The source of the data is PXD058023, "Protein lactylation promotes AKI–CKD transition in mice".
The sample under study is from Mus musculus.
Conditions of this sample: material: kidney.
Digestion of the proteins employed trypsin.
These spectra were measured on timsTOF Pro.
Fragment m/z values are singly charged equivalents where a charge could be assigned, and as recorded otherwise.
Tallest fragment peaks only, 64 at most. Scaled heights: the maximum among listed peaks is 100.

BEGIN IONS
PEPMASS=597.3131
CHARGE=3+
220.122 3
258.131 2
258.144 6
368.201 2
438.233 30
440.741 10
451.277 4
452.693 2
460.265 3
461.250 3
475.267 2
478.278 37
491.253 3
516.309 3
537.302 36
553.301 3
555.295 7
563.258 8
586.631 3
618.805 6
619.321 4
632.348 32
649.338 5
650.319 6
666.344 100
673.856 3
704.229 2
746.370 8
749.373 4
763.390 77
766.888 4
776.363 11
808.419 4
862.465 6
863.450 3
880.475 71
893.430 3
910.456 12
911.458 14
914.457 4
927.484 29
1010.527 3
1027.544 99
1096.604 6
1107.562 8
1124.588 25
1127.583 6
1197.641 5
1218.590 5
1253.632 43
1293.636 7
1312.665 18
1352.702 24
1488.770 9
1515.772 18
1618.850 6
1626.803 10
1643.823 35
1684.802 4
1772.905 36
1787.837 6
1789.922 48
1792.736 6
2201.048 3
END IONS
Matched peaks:
258.144	y2-NH3
438.233	y3
440.741	y6(2+)
460.265	b4-H2O
461.250	b4-NH3
478.278	b4
537.302	y4
618.805	b10-NH3(2+)
632.348	b6
666.344	y5
746.370	b7-NH3
749.373	b12-H2O(2+)
763.390	b7
776.363	internal PGMFK(hib)E
862.465	y6-H2O
863.450	y6-NH3
880.475	y6
893.430	b8-NH3
910.456	b8
1027.544	y7
1107.562	b9-NH3
1124.588	b9
1253.632	b10
1312.665	y10
1352.702	b11
1515.772	b12
1626.803	b13-NH3
1643.823	b13
1789.922	precursor
Match: QHVIPGMFK(hib)EVYQK - strong, 90%
Mods: hydroxyisobutyrylation on K9; Explained intensity: 78%; Backbone bonds with an ion: 9 of 13; Protein match: Cytoplasmic aconitate hydratase (Aco1, P28271); Protein positions: 602-615; Organism: Mus musculus; Neutral mass: 1788.917 Da